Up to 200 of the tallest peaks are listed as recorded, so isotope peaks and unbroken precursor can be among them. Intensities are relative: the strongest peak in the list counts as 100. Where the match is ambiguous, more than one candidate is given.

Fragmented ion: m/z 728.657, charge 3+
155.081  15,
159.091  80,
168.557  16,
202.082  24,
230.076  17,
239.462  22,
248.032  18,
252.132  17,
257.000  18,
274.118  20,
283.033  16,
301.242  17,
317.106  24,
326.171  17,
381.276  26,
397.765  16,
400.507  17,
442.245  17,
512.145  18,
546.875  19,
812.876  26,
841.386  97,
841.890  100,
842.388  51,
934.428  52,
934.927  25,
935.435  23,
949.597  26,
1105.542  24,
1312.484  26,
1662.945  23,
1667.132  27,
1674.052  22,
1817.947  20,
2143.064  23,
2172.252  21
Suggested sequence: SGGDWGEEIREC[+57.0215]NFPFQR
Assignment confidence: low
Interpreted peaks:
ion	m/z
imm(W)	159.091
b3	202.082
internal-GGD	230.076
b4	317.106
y12^2	812.876
y13^2	841.386
y13^2 isotope	841.890
y13^2 2nd isotope	842.388
y14^2	934.428
y14^2 isotope	934.927
y14^2 2nd isotope	935.435

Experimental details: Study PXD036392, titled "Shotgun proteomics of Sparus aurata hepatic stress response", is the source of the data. Taxon: Sparus aurata. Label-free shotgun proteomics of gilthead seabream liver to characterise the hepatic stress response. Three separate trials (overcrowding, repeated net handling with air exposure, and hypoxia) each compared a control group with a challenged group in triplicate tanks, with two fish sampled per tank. Sample conditions: material: liver; trial: net handling; time: 45 days. The proteins had been digested by trypsin. Measured on Q Exactive.